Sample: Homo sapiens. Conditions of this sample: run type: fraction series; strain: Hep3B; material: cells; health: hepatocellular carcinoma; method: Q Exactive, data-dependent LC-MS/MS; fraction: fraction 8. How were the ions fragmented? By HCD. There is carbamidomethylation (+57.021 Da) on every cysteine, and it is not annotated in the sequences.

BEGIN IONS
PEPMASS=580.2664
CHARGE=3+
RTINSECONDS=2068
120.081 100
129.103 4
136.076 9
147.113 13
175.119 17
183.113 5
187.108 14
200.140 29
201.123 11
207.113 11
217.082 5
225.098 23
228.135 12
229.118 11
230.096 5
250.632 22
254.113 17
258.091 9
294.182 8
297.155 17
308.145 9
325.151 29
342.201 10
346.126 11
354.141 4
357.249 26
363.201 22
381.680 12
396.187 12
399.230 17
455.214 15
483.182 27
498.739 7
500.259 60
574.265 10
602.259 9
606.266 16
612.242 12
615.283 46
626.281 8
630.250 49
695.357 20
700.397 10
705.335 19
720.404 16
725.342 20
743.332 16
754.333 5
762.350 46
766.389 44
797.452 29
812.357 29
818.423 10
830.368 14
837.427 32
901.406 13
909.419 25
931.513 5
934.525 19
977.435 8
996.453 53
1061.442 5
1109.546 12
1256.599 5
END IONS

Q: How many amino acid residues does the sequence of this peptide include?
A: Its length is 14 residues.

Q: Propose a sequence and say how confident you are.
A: HSEEFLSFFDHSTR, 0.99

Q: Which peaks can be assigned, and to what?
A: 175.119 = y1 +R | 363.201 = y3 +ST | 500.259 = y4 +H | 250.632 = y4 2+ | 615.283 = y5 +D | 308.145 = y5 2+ | 762.350 = y6 +F | 381.680 = y6 2+ | 909.419 = y7 +F | 455.214 = y7 2+ | 996.453 = y8 +S | 1109.546 = y9 +L | 1256.599 = y10 +F | 225.098 = b2 +HS | 354.141 = b3 +E | 483.182 = b4 +E | 630.250 = b5 +F | 743.332 = b6 +L | 830.368 = b7 +S | 977.435 = b8 +F | 612.242 = b5-H2O | 812.357 = b7-H2O | 602.259 = a5 | 574.265 = precursor-H2O 3+ | 183.113 = internal LS-H2O | 201.123 = internal LS | 217.082 = internal SE | 346.126 = internal SEE | 120.081 = imm F

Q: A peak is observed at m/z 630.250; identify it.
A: For m/z 630.250, the assignment is b5: the first 5 residues (HSEEF), charge 1+.